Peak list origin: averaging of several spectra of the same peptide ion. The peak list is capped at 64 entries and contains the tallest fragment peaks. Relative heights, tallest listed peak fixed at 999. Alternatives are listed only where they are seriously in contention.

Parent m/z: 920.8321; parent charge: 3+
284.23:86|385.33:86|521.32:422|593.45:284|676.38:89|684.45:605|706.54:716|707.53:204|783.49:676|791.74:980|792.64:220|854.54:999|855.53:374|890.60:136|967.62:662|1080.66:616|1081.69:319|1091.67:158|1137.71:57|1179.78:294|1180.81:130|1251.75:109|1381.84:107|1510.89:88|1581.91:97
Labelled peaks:
y5 521.32
y6 684.45
y7 783.49
y8 854.54
y9 967.62
y10 1080.66
y11 1179.78
b5 593.45
b6 706.54
b8 890.60
b13 1381.84
b14 1510.89
b15 1581.91
b15 2+ 791.74
b6 isotope 707.53
y8 isotope 855.53
y10 isotope 1081.69
y11 isotope 1180.81
Sequences that fit:
  RLPPELPSSLSGFEAVLLAVYSSEAK (secure)
Modifications: none; Chemical formula: C126H202N30O39; Calculated monoisotopic mass: 2759.4745 Da; Stretches of unproven order: R1-E5, P7-S8, S9-F13, S22-K26

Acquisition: Sample origin: Zea mays. Dissociation method: HCD. The fragment scans are low resolution (about ±0.5 m/z).